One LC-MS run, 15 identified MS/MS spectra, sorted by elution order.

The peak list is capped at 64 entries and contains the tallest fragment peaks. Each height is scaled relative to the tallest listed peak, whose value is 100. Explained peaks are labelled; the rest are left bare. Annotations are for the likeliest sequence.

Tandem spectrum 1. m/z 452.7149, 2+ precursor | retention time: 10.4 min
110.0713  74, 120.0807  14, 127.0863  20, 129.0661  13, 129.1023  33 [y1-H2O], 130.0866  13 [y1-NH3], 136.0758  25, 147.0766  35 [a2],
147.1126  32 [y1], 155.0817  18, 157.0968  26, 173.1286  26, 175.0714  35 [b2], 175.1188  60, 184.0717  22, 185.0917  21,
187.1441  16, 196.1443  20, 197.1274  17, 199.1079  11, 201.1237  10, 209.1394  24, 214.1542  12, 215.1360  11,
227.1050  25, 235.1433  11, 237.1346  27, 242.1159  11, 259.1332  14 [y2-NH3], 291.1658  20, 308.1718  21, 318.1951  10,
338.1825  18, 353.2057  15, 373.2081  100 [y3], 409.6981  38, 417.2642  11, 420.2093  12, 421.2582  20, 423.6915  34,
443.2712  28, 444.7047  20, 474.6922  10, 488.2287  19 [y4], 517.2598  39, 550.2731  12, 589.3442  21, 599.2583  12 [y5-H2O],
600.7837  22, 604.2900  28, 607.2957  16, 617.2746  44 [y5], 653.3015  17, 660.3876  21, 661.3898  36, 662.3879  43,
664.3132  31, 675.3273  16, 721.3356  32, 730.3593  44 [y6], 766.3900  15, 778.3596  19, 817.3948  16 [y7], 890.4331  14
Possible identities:
1. SSLEDPEK	99%
Matched intensity: 26%; Protein: D-beta-hydroxybutyrate dehydrogenase, mitochondrial (BDH1, Q02337)

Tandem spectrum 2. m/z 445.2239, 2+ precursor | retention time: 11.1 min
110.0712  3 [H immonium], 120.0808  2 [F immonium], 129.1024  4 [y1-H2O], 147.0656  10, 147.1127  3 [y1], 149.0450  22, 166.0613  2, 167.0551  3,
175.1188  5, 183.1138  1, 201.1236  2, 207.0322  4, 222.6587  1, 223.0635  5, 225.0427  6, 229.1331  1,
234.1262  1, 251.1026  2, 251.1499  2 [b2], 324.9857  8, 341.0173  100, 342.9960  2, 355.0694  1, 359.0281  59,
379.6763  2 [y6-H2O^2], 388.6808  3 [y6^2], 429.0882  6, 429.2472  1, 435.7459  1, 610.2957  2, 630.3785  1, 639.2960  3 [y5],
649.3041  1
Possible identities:
1. IHTDFEK	90%
Matched intensity: 8%; Protein: Obg-like ATPase 1 (OLA1, Q2HJ33)

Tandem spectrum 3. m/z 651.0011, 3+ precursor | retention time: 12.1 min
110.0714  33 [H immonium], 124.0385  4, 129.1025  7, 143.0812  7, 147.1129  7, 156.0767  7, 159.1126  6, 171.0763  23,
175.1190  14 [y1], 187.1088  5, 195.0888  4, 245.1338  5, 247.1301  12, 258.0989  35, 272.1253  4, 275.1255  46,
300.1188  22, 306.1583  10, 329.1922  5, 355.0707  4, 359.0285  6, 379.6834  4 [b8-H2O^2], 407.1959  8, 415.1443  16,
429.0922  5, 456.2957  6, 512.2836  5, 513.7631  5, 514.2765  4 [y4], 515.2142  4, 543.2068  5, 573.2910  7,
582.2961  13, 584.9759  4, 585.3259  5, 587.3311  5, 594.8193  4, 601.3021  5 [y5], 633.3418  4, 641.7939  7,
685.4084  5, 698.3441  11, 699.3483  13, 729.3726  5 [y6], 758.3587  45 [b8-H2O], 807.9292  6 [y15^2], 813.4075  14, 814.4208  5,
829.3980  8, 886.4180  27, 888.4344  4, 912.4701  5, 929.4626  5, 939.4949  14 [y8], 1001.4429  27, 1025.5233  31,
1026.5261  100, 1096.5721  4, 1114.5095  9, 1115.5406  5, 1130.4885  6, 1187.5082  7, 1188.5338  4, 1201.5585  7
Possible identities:
1. AQHGPSPTVHPIQSPQNR	90%
Matched intensity: 18%; Protein: Cytosolic arginine sensor for mTORC1 subunit 1 (CASTOR1, Q0V8A3)

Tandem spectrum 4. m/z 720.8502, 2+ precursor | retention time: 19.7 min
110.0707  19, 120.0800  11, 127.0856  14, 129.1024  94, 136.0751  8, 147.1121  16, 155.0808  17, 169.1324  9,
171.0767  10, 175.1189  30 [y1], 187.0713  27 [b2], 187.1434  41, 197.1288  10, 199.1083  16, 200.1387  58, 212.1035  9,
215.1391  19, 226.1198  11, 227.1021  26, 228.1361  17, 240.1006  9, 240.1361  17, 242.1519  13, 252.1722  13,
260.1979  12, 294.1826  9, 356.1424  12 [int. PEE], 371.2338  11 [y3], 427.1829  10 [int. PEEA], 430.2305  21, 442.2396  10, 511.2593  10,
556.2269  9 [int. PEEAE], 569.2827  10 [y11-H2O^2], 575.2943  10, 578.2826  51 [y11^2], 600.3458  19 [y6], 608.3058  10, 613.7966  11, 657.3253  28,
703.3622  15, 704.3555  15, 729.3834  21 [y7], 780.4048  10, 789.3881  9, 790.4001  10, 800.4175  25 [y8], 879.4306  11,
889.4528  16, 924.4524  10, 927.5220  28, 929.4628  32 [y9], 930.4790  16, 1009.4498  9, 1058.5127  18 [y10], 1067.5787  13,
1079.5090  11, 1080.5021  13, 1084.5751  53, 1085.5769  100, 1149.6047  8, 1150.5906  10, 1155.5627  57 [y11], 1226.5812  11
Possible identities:
1. EGVPEEAEGTAPVR	99%
Matched intensity: 26%; Protein: AHNAK nucleoprotein 2 (AHNAK2, A0A3Q1MK97)

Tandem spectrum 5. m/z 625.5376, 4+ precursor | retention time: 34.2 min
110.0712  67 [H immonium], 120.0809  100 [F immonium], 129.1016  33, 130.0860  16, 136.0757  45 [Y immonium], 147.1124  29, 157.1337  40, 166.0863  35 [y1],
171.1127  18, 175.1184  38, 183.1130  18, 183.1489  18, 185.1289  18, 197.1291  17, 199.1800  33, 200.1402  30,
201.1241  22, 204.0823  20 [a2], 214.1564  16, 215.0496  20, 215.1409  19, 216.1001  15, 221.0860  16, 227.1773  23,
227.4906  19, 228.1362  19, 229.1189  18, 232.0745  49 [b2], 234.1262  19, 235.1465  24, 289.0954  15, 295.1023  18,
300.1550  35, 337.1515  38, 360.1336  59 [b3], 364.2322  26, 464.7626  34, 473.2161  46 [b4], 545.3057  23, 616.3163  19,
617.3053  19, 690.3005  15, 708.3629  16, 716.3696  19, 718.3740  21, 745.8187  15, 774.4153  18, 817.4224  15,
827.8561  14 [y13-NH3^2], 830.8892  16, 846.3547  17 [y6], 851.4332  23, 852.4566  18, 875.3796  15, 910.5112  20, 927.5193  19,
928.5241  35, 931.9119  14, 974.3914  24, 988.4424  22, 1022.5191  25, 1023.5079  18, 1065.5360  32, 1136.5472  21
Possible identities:
1. AC(cam)QLINQQDQAHFVHHYENF	90%
Matched intensity: 28%; Protein: NAD(P)H oxidase (H2O2-forming) (DUOX2, E1BMS3)

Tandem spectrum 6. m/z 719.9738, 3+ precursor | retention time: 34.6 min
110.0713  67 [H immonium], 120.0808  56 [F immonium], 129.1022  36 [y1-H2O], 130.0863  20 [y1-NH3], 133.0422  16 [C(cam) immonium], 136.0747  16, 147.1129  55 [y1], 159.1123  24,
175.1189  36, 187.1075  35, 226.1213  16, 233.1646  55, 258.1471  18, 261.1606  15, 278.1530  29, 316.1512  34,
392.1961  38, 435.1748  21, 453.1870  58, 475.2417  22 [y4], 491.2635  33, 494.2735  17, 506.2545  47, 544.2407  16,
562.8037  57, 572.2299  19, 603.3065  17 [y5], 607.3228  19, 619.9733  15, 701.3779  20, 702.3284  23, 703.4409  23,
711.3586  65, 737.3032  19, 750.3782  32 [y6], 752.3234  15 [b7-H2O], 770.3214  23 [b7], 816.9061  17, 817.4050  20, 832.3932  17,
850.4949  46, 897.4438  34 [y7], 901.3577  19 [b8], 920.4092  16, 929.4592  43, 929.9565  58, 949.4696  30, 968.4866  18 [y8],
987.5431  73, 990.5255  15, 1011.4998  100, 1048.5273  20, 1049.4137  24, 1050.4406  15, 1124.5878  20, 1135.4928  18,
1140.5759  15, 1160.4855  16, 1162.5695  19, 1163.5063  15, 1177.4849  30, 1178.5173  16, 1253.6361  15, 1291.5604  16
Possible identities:
1. IHGNTC(cam)SMC(cam)EAFFQQEAK	90%
Matched intensity: 23%; Protein: SPINK5 protein (SPINK5, A6QQG1)

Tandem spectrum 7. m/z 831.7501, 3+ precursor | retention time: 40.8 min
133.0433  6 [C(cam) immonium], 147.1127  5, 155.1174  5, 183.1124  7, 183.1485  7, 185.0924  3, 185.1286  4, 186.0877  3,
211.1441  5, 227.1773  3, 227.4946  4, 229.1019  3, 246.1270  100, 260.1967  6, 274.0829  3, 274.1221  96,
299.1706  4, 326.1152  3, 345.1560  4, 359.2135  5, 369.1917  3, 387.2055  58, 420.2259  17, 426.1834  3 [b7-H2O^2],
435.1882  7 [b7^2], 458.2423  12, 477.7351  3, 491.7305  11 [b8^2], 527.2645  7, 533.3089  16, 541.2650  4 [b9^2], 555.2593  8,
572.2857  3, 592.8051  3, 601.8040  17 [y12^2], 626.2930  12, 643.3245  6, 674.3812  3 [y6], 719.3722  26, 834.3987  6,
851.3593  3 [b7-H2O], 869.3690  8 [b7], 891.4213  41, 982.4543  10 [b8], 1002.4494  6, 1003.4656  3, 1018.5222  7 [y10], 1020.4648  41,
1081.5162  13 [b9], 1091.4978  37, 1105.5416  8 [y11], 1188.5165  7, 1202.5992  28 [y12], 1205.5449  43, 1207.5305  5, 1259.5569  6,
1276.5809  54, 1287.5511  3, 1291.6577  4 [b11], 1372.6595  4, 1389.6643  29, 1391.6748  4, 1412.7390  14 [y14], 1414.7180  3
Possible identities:
1. HLHC(cam)SSFLVPLPSGGTEEVATVR	90%
Matched intensity: 17%; Protein: Alpha-2-macroglobulin like 1 (A2ML1, F1MB32)
Looks chimeric with: C(cam)LLANAEGDGELC(cam)IK (2+, m/z 831.89): 147.1127 = y1, 260.1967 = y2, 274.1221 = b2, 387.2055 = b3, 420.2259 = y3, 458.2423 = b4, 533.3089 = y4, 572.2857 = b5, 643.3245 = b6, 719.3722 = y6, 834.3987 = y7, 891.4213 = y8, 1020.4648 = y9, 1091.4978 = y10, 1205.5449 = y11, 1276.5809 = y12, 1389.6643 = y13

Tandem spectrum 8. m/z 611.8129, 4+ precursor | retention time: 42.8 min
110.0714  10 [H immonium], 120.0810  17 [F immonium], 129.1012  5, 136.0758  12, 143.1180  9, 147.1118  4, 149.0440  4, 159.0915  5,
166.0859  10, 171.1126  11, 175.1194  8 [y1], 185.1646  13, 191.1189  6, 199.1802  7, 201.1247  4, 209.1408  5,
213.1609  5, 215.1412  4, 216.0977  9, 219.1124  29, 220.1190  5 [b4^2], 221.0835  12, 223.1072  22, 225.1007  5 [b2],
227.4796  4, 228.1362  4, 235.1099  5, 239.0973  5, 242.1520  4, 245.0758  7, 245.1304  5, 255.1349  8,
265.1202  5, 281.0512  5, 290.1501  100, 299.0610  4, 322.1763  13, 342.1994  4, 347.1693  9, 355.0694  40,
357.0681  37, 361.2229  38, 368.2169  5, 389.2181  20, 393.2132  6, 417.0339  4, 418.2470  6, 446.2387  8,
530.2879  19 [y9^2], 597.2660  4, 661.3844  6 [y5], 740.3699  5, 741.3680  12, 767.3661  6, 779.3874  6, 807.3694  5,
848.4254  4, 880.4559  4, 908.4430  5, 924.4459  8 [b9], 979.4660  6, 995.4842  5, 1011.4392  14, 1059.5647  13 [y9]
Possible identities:
1. SHTLELGADFSQVPSVDHVLHR	90%
Matched intensity: 13%; Protein: Prominin 2 (PROM2, E1BM92)

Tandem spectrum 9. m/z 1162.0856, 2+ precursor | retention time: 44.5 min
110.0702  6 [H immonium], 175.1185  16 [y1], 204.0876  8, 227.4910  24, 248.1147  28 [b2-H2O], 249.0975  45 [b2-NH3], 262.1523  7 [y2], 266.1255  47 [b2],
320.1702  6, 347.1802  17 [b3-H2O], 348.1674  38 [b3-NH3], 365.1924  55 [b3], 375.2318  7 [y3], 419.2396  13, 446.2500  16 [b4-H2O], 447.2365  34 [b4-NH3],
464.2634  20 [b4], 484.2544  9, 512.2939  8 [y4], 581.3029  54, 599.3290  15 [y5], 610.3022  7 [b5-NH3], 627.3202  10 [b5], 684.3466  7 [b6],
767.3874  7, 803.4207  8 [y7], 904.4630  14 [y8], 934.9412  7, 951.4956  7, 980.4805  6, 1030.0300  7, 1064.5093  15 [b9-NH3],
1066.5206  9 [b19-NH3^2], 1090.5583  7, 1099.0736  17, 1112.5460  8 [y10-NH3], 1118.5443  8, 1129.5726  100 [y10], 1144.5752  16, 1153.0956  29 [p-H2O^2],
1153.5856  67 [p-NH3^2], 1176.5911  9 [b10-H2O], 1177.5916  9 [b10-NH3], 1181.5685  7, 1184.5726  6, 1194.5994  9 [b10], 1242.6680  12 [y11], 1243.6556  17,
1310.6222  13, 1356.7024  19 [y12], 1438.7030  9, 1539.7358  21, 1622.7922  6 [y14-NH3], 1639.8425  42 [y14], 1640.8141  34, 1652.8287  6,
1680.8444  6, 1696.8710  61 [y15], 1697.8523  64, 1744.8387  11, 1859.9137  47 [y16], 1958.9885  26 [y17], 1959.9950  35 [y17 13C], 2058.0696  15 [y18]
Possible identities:
1. QHVVYGPWNLPQTGFSHLSR	99%
Matched intensity: 70%; Protein: Extracellular matrix protein 1 (ECM1, A0ABI0P3X9)

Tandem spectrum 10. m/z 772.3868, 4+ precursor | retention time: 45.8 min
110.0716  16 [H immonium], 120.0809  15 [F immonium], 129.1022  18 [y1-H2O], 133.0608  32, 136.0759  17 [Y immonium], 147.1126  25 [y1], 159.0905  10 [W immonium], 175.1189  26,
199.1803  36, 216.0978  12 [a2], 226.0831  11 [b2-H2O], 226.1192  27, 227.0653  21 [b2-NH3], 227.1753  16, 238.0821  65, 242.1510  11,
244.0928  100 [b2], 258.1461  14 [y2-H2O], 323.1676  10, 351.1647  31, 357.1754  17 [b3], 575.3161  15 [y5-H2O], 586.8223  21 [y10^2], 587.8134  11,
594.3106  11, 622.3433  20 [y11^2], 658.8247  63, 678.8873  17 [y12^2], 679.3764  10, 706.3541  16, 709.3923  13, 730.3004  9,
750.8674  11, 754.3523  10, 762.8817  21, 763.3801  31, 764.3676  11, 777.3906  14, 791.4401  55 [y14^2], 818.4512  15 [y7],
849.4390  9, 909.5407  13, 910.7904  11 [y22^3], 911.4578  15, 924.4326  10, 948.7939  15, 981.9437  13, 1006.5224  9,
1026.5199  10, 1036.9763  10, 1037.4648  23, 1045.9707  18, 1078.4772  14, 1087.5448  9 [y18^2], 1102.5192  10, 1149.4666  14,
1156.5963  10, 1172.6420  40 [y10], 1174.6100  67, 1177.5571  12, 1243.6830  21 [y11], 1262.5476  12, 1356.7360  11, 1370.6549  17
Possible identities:
1. DQLYQQHYQWDPQLAPTRPQGLFEK	90%
Matched intensity: 39%; Protein: Family with sequence similarity 83 member H (FAM83H, A0A3Q1M4P9)

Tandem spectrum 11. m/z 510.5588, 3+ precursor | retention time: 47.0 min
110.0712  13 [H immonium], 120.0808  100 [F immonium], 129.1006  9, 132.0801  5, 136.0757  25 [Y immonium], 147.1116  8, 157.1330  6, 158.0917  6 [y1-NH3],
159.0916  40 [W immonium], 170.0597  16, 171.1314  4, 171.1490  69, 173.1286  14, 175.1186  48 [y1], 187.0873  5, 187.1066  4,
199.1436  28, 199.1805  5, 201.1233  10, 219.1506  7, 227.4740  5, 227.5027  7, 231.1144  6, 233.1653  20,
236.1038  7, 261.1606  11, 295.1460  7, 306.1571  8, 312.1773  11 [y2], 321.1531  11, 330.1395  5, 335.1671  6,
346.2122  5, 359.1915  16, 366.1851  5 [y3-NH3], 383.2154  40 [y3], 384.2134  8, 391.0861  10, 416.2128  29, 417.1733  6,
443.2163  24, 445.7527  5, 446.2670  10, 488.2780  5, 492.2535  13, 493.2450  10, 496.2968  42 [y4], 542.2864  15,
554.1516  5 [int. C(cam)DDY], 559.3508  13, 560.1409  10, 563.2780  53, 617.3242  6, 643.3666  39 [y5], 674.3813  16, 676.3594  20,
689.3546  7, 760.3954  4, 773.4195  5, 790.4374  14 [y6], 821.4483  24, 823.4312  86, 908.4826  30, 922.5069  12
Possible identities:
1. WC(cam)DDYFFIAHR	99%
Matched intensity: 35%; Protein: Oxygen-dependent coproporphyrinogen-III oxidase, mitochondrial (CPOX, E1BKY9)
Looks chimeric with: VVFIFGPDK (2+, m/z 511.29): 147.1116 = y1, 199.1436 = b2, 346.2122 = b3, 359.1915 = y3, 416.2128 = y4, 563.2780 = y5, 823.4312 = y7, 922.5069 = y8

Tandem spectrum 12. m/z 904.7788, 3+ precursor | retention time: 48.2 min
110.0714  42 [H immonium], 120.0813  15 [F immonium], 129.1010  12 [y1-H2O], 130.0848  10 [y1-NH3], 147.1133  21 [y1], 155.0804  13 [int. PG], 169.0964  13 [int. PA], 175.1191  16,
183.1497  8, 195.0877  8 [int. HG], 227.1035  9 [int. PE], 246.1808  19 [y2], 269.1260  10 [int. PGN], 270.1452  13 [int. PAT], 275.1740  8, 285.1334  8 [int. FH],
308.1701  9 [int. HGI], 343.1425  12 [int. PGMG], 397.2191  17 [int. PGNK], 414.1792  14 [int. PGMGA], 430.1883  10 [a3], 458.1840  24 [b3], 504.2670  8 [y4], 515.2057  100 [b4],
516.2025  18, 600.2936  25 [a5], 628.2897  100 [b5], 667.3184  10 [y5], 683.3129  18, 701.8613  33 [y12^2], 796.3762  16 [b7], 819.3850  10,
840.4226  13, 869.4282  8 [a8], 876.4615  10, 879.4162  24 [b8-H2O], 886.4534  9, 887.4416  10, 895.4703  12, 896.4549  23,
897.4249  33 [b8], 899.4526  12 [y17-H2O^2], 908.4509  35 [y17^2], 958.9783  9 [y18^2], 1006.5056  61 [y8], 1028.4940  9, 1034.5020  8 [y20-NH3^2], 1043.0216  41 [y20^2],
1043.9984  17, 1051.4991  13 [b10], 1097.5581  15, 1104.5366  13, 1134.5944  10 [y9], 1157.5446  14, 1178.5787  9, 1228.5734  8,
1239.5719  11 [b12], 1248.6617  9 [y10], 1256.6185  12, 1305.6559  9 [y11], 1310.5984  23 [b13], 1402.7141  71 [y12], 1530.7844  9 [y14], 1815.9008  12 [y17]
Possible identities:
1. (ac)-MFHGIPATPGMGAPGNKPELYEEVK	99%
Matched intensity: 79%; Protein: Vacuolar protein sorting-associated protein 28 homolog (VPS28, Q3T178)

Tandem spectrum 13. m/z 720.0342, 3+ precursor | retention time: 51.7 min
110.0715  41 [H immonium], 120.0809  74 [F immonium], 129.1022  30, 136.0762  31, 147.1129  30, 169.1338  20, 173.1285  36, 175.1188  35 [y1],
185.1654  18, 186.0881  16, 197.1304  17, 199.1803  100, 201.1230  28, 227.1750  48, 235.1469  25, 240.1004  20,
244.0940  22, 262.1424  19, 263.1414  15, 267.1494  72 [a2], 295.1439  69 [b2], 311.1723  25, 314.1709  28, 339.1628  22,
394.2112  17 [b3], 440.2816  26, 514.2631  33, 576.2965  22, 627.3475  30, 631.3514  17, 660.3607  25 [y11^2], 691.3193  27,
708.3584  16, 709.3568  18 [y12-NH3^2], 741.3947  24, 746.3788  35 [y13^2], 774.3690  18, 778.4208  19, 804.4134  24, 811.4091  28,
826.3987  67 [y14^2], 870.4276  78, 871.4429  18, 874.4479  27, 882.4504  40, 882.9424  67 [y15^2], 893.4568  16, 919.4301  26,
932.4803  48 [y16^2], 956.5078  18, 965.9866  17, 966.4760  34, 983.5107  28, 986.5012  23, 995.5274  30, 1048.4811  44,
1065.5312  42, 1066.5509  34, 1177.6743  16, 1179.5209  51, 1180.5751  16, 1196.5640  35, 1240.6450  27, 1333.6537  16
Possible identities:
1. FFVLC(cam)GDLVHAMPGRPWR	90%
Matched intensity: 28%; Protein: Serine/threonine-protein phosphatase CPPED1 (CPPED1, Q58DC0)

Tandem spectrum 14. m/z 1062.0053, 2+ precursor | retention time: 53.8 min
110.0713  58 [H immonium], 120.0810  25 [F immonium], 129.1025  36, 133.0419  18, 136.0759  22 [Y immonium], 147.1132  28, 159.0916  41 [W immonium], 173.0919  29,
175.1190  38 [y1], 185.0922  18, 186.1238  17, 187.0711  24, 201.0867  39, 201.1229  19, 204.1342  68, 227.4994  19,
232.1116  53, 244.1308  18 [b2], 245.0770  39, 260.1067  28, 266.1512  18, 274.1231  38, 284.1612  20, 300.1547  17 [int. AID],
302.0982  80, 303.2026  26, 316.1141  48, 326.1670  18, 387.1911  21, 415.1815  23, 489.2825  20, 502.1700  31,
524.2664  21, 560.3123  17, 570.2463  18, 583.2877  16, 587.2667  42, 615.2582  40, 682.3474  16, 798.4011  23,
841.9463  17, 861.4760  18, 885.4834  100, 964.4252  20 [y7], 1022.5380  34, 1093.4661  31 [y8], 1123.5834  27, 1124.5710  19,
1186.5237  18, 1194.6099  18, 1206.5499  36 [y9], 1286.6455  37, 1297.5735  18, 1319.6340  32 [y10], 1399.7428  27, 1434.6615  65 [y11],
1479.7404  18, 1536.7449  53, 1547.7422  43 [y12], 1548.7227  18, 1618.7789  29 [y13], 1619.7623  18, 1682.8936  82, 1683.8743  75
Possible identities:
1. DKNFAIDIIESTHDYWR	95%
Matched intensity: 23%; Protein: Inorganic pyrophosphatase (PPA1, P37980)

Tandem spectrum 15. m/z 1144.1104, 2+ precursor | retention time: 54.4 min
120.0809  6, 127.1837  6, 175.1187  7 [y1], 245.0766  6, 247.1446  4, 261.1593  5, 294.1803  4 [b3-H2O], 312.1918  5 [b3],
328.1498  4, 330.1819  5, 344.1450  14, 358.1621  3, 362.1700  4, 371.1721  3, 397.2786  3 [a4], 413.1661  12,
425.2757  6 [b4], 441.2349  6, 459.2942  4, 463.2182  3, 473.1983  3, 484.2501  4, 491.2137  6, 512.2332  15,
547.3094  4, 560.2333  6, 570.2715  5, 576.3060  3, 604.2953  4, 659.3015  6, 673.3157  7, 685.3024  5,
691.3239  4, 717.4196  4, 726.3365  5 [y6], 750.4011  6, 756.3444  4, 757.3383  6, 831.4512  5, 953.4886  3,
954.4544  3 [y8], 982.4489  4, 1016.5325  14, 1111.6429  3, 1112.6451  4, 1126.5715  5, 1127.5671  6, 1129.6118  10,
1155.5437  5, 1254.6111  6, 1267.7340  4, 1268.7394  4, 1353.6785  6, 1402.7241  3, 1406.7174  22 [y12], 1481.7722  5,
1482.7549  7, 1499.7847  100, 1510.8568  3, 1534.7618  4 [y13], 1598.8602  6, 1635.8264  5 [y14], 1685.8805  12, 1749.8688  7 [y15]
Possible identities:
1. IPTLLNTQPLLELDYTATDR	90%
Matched intensity: 15%; Protein: Fatty acid synthase (FASN, Q71SP7)

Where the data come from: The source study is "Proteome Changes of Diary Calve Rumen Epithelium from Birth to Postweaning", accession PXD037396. Sample organism: Bos taurus. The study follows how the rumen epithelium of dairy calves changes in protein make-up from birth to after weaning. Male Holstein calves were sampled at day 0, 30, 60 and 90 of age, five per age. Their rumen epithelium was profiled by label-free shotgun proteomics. The sample: strain: Holstein; material: rumen epithelium. Cleavage enzyme: trypsin. The mass spectrometer used was Q Exactive HF, with HCD as the fragmentation method.